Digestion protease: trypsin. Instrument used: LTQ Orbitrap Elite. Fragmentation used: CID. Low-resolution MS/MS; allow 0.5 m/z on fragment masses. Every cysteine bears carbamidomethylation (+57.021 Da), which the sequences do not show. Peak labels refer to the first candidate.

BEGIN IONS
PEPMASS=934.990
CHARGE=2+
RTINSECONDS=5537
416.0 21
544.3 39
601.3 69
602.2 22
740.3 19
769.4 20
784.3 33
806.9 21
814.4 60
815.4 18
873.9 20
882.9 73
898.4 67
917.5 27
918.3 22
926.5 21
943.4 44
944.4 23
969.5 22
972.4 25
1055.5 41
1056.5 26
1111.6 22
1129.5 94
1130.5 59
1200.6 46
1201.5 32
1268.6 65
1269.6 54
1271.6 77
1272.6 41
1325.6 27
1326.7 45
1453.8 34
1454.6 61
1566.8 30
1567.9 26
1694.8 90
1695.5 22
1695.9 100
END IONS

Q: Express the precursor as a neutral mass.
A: 1867.965 Da, where the mass equals 2 times (m/z − 1.00728).

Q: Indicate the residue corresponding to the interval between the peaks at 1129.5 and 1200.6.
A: With a residue mass of 71.0, alanine (A) matches the gap of 71.1.

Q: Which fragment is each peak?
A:
y4 544.3
y5 601.3
y7 814.4
y8 943.4
y9 1129.5
y10 1200.6
y11 1271.6
y15++ 806.9
b8 740.3
b10 1055.5
b12 1268.6
b13 1325.6
b14 1453.8
b15 1566.8
b16 1694.8
y9-H2O 1111.6
y5 isotope 602.2
y7 isotope 815.4
y8 isotope 944.4
b10 isotope 1056.5
y9 isotope 1130.5
y10 isotope 1201.5
b12 isotope 1269.6
y11 isotope 1272.6
b15 isotope 1567.9

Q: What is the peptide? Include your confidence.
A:
1. AWIGAVAAWENVGQLQR, probability 0.99

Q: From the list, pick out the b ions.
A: b8, b10, b12, b13, b14, b15 and b16.

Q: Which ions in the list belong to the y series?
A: y4, y5, y7, y8, y9, y10, y11 and y15.

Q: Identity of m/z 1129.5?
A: Ion: y9. m/z: 1129.5. Corresponds to the last 9 residues (WENVGQLQR), charge 1+.